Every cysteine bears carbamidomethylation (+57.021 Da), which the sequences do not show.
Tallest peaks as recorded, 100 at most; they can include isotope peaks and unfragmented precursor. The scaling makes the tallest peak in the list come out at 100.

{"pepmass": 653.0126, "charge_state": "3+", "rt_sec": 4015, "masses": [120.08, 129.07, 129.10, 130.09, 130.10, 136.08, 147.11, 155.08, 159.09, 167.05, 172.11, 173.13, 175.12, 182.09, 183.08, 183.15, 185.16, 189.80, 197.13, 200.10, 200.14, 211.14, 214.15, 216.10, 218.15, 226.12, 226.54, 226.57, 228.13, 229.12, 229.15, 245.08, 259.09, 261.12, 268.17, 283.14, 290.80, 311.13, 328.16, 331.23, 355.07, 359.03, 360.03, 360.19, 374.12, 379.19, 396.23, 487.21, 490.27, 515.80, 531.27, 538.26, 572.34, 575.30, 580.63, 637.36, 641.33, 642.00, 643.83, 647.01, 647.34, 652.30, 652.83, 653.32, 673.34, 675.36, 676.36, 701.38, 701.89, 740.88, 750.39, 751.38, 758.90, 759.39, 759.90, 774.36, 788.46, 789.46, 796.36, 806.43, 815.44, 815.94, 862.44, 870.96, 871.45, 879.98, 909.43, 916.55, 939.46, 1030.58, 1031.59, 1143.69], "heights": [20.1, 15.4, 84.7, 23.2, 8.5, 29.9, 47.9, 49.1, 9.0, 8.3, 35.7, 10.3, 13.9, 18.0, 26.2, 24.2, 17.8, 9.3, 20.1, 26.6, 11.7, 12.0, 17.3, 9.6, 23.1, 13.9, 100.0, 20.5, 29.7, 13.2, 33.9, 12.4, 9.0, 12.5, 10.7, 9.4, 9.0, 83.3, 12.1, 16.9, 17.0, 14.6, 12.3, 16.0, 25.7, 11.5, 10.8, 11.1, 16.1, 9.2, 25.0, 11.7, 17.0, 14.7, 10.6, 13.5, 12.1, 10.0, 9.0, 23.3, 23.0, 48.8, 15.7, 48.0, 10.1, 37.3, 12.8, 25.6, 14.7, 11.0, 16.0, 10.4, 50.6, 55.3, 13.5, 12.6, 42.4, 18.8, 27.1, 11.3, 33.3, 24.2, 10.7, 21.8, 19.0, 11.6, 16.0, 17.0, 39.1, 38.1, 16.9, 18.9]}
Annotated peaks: 147.11 = y1 +K, 218.15 = y2 +A, 331.23 = y3 +L, 675.36 = y6 +NTE, 788.46 = y7 +I, 916.55 = y8 +K, 1030.58 = y9 +N, 515.80 = y9²⁺, 1143.69 = y10 +I, 572.34 = y10²⁺, 701.38 = y12²⁺ +EE, 758.90 = y13²⁺ +D, 815.44 = y14²⁺ +I, 200.10 = b2 +QA, 328.16 = b3 +Q, 129.10 = y1-H2O, 130.09 = y1-NH3, 200.14 = y2-H2O, 750.39 = y13-NH3²⁺, 806.43 = y14-H2O²⁺, 870.96 = y15-NH3²⁺, 182.09 = b2-H2O, 183.08 = b2-NH3, 311.13 = b3-NH3, 538.26 = b5-H2O, 796.36 = b7-H2O, 909.43 = b8-H2O, 740.88 = b13-NH3²⁺, 172.11 = a2, 647.01 = precursor-H2O³⁺, 216.10 = int(NT), 228.13 = int(IN), 229.12 = int(ID), 245.08 = int(DE), 259.09 = int(EE), 374.12 = int(DEE), 487.21 = int(IDEE), 130.10 = y1-H2O iso1, 647.34 = precursor-H2O³⁺ iso1, 701.89 = y12²⁺ iso1, 789.46 = y7 iso1, 815.94 = y14²⁺ iso1, 871.45 = y15-NH3²⁺ iso1, 1031.59 = y9 iso1
Candidates, best first:
1. QAQIDEEINKINTELAK - 0.99
Mods: none
Molecular formula: C83H141N23O31
Calculated mass: 1956.0164 Da
Precursor error: -0.2 ppm
Share of listed intensity explained: 53%
Backbone bonds with an ion: 12 of 16
Protein: ABC transporter permease (CBS1_02375, A0ABX5QQS1)
Location: 377-393
Precursor neutral mass: 1956.016 Da

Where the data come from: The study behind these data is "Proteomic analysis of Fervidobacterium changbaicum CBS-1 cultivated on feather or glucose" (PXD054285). The biological source of the sample is Fervidobacterium changbaicum. Experimental condition: strain: CBS-1; genome: CP026721. Cleaved with trypsin. The experiment used Orbitrap Exploris 480 as its mass spectrometer.